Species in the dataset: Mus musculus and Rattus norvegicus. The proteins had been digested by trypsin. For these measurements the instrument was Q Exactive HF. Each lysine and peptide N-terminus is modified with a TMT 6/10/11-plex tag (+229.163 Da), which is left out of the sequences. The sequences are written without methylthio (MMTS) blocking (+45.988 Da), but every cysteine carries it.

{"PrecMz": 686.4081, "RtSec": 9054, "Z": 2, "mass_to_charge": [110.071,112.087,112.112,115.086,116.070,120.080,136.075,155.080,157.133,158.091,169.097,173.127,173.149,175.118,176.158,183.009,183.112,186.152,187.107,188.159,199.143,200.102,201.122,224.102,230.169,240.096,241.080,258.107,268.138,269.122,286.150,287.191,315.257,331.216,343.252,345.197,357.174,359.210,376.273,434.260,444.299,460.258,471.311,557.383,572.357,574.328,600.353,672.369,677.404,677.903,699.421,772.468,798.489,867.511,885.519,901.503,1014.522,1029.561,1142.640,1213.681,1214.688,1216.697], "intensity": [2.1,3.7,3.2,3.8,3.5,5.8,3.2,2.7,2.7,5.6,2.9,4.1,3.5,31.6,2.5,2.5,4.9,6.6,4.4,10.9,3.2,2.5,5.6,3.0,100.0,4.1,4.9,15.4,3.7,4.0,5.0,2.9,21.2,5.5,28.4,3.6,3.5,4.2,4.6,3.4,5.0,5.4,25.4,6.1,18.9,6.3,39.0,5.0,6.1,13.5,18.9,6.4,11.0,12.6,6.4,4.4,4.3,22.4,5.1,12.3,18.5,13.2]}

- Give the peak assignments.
  y1 +R (175.118) | y5 (574.328) | y7 +VV (772.468) | y8 +E (901.503) | y9 +Q (1029.561) | b1 +I (343.252) | b2 +Q (471.311) | b3 +E (600.353) | b4 +V (699.421) | b5 +V (798.489) | b6 +S (885.519) | y1-NH3 (158.091) | y2-NH3 (286.150) | b6-H2O (867.511) | a1 (315.257) | a3 (572.357) | parent-H2O++ (677.404) | internal VS-H2O (169.097) | internal SL-CO (173.127) | internal SL-H2O (183.112) | internal VS (187.107) | internal VV (199.143) | internal AQ (200.102) | internal SL (201.122) | internal QE-H2O (240.096) | internal QE (258.107) | internal QEV (357.174) | immonium R-NH3 (112.087) | tag ion (230.169)

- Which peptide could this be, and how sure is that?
  IQEVVSLAQR (secure)

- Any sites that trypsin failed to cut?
  It has none.

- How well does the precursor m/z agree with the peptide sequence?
  Since the calculated m/z is 686.4115, the error works out to -5.0 ppm.

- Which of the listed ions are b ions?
  b1, b2, b3, b4, b5 and b6.

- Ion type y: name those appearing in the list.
  y1, y5, y7, y8 and y9.